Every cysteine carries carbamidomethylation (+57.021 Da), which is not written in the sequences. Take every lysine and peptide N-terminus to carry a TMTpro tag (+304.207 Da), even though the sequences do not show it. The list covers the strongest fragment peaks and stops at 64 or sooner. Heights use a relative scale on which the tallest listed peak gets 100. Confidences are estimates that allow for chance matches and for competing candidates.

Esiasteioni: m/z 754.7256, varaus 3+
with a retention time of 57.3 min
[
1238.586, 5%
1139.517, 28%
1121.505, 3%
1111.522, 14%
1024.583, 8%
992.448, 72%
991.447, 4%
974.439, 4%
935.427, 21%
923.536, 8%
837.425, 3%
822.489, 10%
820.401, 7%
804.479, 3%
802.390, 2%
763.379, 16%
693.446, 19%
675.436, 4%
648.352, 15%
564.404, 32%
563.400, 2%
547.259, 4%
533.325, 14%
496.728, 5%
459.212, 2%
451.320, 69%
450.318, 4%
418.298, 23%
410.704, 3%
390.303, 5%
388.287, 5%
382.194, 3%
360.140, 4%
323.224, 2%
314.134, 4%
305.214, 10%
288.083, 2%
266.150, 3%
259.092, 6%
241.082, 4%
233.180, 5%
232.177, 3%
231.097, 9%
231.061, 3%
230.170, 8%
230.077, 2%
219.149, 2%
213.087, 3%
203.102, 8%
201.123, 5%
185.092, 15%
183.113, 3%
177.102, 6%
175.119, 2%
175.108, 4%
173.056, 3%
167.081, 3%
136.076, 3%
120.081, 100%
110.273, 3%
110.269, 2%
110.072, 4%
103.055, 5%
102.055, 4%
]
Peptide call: IDN(+0.98)DGDGFVTTEELK
Est. probability: 99%
Modifications: deamidation on N3
Formula: C86[13C]14H158N18[15N]4O36
Mass error: -0.5 ppm
Explained intensity: 86%
Backbone bonds with an ion: 14 of 14
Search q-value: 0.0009
Organism: Homo sapiens
Fragment assignments: y1 451.320, y2 564.404, y3 693.446, y4 822.489, y5 923.536, y6 1024.583, b1 418.298, b2 533.325, b3 648.352, b4 763.379, b5 820.401, b6 935.427, b7 992.448, b8 1139.517, b9 1238.586, y3-H2O 675.436, y4-H2O 804.479, b5-H2O 802.390, b7-H2O 974.439, b8-H2O 1121.505, a1 390.303, a8 1111.522, DG internal 173.056, TT-CO internal 175.108, VT-H2O internal 183.113, TT-H2O internal 185.092, VT internal 201.123, TT internal 203.102, TE-H2O internal 213.087, GDG internal 230.077, DN(+0.98) internal 231.061, TE internal 231.097, EE-H2O internal 241.082, EE internal 259.092, N(+0.98)DG internal 288.083, TEE internal 360.140, Imm-E 102.055, Imm-F 120.081, cleaved tag 305.214

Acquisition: The sample was obtained from Homo sapiens. Recorded for this sample: strain: HEK293; material: cells; fraction: 2. Digestion protease: trypsin. Precursors were fragmented using HCD; instrument: Q Exactive.